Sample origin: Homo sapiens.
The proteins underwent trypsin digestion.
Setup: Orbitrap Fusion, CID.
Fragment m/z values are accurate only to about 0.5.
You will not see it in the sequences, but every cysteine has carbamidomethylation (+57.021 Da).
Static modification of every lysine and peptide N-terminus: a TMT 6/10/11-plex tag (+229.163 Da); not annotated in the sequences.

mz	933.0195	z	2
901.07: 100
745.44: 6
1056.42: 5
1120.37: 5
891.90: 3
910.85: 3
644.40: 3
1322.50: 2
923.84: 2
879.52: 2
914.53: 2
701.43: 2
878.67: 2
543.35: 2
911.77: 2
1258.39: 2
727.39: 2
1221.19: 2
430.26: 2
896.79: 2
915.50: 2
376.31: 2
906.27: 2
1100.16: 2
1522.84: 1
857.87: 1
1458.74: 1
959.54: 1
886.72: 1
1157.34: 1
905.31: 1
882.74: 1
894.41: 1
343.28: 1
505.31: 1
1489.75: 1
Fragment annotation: y(1) 376.31 | y(2) 505.31 | y(5) 894.41 | y(7) 1120.37 | y(9) 1322.50 | b(3) 543.35 | b(4) 644.40 | b(5) 745.44 | b(11) 1489.75 | b(5)-H2O 727.39
Hits:
1. LSITTPEEM(ox)IEK (very likely, 95%)
Modified residues: oxidation on M9; Elemental formula: C76[13C]8H143N15[15N]2O27S; Theoretical neutral mass: 1864.0269 Da; Error: -1.3 ppm; Share of listed intensity explained: 14%; From protein: Coxsackievirus and adenovirus receptor (CXADR, P78310); Protein positions: 20-31; Species: Homo sapiens; Peptide ends: one end was not made by the enzyme; Stretches of unproven order: L1-I3, P6-E7, E8-I10